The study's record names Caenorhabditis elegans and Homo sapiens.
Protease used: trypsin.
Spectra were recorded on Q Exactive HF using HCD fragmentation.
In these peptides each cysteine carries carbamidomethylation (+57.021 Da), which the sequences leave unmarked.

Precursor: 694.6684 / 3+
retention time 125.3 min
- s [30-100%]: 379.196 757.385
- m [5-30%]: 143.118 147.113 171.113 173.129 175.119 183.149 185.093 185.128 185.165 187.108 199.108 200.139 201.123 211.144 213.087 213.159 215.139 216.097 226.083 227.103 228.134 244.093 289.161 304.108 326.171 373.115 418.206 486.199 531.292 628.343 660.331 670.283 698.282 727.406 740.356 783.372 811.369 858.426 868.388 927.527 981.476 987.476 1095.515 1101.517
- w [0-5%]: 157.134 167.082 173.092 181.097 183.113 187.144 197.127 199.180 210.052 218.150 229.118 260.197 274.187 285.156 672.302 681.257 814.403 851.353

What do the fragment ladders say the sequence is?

Neutral mass 2080.983 Da (precursor m/z 694.6684, 3+).

y ions read from the C-terminal end; the starting point is water plus a proton (19.018):
y1 175.119: +156.101 = R
y2 289.161: +114.042 = N
y3 418.206: +129.045 = E
y4 531.292: +113.086 = L/I
y5 660.331: +129.039 = E
y6 757.385: +97.054 = P
y7 858.426: +101.041 = T
y8 987.476: +129.050 = E
y9 1101.517: +114.041 = N
Step from the final y ion to the whole peptide (MH+): 980.47 = a gap of unknown composition

Reading from the N-terminal end, the b series starts at a proton (1.007):
b2 211.144: +210.137 = a gap (could be L/I + P, in either order)
b3 326.171: +115.027 = D
b(n) 698.282: +372.111 = a gap of unknown composition
b(n) 811.369: +113.087 = L/I
b(n) 868.388: +57.019 = G
b(n) 981.476: +113.088 = L/I
b(n) 1095.515: +114.039 = N

Putting the steps together: [gap 210.137]D[gap 372.111]LGLNETPELENR. This is not a full sequence. I and L are not distinguished.

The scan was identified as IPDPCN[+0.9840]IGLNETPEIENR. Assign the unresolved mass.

The gap of 210.137 is IP, calculated 210.137.
The gap of 372.111 is PC[+57.0215]N[+0.9840], calculated 372.110.
Total: 2080.974 Da calculated, 2080.983 Da from the precursor.

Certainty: 0.95
Matched peaks:
175.119,y1
289.161,y2
418.206,y3
531.292,y4
660.331,y5
757.385,y6
379.196,y6++
858.426,y7
987.476,y8
1101.517,y9
211.144,b2
326.171,b3
698.282,b6
811.369,b7
868.388,b8
981.476,b9
1095.515,b10
740.356,y6-NH3
681.257,b6-NH3
851.353,b8-NH3
183.149,a2
670.283,a6
783.372,a7
143.118,int(IG-CO)
171.113,int(IG)
181.097,int(TP-H2O)
185.093,int(PD-CO)
199.108,int(TP)
200.139,int(LN-CO)
201.123,int(N[+0.9840]I-CO)
213.087,int(PD)
216.097,int(NE-CO)
226.083,int(NE-H2O)
227.103,int(PE)
228.134,int(LN)
229.118,int(N[+0.9840]I)
244.093,int(NE)
285.156,int(GLN)
486.199,int(PCN[+0.9840]I)